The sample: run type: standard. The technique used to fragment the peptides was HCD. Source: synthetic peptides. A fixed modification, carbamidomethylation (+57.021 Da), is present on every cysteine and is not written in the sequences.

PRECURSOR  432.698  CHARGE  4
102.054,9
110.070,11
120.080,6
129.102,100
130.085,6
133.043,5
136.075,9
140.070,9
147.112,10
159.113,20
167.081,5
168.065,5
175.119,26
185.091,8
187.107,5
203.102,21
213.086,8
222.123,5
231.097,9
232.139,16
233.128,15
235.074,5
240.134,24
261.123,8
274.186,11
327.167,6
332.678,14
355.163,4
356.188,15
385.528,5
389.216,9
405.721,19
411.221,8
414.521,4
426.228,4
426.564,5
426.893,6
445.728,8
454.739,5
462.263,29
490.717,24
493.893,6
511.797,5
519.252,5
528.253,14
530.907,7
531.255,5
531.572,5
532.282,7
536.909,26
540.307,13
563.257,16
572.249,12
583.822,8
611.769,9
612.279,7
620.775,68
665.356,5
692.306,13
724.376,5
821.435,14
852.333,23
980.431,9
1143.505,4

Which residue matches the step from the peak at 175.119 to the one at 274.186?
Difference 99.067, in line with valine (V) (residue mass 99.068).

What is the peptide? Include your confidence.
- TEEKPYKCEECVR | secure

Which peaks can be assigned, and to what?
[(175.12, "y1+ +R"), (274.19, "y2+ +V"), (563.26, "y4+ +EC"), (692.31, "y5+ +E"), (852.33, "y6+ +C"), (980.43, "y7+ +K"), (490.72, "y7++"), (1143.51, "y8+ +Y"), (572.25, "y8++"), (620.78, "y9++ +P"), (231.10, "b2+ +TE"), (611.77, "y9-H2O++"), (213.09, "b2-H2O+"), (203.10, "a2+"), (389.22, "KPY internal"), (102.05, "immonium E"), (133.04, "immonium C(cam)"), (136.08, "immonium Y")]

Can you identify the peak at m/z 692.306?
m/z 692.306 represents y5+, namely the last 5 residues (EECVR), charge 1+.

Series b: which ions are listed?
b2.